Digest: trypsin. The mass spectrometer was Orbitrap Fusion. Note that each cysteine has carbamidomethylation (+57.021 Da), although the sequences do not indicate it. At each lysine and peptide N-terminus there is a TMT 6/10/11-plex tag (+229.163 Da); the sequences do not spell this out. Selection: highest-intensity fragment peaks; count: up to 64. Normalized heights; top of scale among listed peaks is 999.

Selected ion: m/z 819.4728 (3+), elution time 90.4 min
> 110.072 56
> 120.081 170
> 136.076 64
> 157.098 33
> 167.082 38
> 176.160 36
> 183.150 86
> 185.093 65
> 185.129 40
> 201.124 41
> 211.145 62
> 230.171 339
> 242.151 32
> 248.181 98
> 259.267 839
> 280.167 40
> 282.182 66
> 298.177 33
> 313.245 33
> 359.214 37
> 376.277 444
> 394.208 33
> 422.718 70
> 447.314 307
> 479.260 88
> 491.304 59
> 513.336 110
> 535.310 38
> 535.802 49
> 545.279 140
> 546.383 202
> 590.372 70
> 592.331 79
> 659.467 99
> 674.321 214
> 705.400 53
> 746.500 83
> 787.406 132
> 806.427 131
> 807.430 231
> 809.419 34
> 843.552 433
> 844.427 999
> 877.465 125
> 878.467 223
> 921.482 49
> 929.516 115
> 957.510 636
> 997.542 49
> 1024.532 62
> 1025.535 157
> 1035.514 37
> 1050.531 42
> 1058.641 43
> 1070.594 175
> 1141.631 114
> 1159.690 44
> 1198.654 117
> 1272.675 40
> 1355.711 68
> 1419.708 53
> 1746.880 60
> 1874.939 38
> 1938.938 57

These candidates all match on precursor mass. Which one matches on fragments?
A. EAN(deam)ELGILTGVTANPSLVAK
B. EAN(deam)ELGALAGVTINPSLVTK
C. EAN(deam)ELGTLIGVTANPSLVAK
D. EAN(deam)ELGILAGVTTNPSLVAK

The peptide is EAN(deam)ELGILAGVTTNPSLVAK (D). Matches (b and y ions) = 13 for A, 6 for B, 11 for C and 17 for D.

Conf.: confident
Peak identities:
int(GV)	157.098
int(PS-H2O)	167.082
int(PS)	185.093
int(LA)	185.129
int(VT)	201.124
tag ion	230.171
int(LAG)	242.151
int(PSL-H2O)	280.167
int(PSL)	298.177
b1	359.214
y1	376.277
y2	447.314
b3	545.279
y3	546.383
y4	659.467
b4	674.321
y5	746.500
b5	787.406
y6	843.552
b6	844.427
a7	929.516
b7	957.510
y8	1058.641
b8	1070.594
b9	1141.631
y9	1159.690
b10	1198.654